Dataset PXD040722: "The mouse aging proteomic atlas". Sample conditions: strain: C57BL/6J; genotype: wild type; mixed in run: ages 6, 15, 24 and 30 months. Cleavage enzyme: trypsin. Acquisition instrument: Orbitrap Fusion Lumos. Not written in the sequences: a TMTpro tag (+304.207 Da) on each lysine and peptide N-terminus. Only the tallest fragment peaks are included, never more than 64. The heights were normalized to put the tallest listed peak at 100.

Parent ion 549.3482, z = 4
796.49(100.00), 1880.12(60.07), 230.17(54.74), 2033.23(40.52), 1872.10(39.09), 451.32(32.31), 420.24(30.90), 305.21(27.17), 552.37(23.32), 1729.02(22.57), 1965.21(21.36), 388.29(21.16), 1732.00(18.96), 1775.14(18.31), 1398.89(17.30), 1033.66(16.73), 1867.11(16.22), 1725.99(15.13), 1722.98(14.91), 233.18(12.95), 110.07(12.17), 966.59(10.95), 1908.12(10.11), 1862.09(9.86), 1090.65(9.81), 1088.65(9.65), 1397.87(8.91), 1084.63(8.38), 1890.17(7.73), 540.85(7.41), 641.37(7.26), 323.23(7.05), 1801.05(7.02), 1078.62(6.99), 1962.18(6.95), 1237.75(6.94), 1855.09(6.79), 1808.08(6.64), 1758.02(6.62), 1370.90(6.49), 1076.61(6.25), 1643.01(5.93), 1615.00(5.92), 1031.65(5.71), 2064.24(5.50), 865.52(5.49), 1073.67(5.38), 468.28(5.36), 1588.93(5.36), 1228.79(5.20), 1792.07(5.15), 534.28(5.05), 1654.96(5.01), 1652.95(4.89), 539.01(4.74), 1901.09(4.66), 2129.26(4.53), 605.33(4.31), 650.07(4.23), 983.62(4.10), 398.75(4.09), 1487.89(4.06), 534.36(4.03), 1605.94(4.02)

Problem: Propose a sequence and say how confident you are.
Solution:
1. DNKKPFTK	confident, 99%

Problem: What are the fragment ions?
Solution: 796.49 y4, 451.32 y1, 420.24 b1, 305.21 cleaved tag, 552.37 y2, 1775.14 y7, 1398.89 b4, 966.59 b3, 1370.90 a4, 1643.01 b6, 1228.79 y5, 534.28 b2, 398.75 y4^2, 534.36 y2-H2O

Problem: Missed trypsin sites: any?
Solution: Number missed: 1, directly after K3.